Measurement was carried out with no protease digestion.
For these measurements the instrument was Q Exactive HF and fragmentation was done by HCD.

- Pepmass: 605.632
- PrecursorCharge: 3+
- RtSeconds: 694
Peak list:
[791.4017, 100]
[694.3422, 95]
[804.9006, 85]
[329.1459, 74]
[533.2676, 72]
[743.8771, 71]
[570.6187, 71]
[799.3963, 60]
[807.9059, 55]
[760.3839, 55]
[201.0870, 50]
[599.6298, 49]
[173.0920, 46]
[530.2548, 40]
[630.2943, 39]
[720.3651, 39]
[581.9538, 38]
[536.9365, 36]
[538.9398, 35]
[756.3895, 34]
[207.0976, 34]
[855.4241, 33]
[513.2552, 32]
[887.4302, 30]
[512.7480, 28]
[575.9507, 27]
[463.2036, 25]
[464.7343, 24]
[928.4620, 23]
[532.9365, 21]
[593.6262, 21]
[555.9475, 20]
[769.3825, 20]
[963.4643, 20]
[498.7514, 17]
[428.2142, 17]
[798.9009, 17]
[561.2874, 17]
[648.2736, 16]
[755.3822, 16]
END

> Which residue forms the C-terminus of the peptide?
Residue: serine (S).

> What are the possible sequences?
AEQVKAEMHAQRSAATS
Match probability: 0.99

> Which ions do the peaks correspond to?
173.0920 = a2 | 201.0870 = b2 | 207.0976 = y2 | 329.1459 = b3 | 428.2142 = b4 | 464.7343 = y9++ | 512.7480 = b9++ | 530.2548 = y10++ | 538.9398 = y15+++ | 581.9538 = y16+++ | 599.6298 = prec-H2O+++ | 630.2943 = y12++ | 694.3422 = y13++ | 720.3651 = y7 | 743.8771 = y14++ | 756.3895 = b7 | 760.3839 = b14-H2O++ | 769.3825 = b14++ | 791.4017 = y8 | 798.9009 = y15-H2O++ | 799.3963 = y15-NH3++ | 804.9006 = b15++ | 807.9059 = y15++ | 855.4241 = b16++ | 887.4302 = b8 | 928.4620 = y9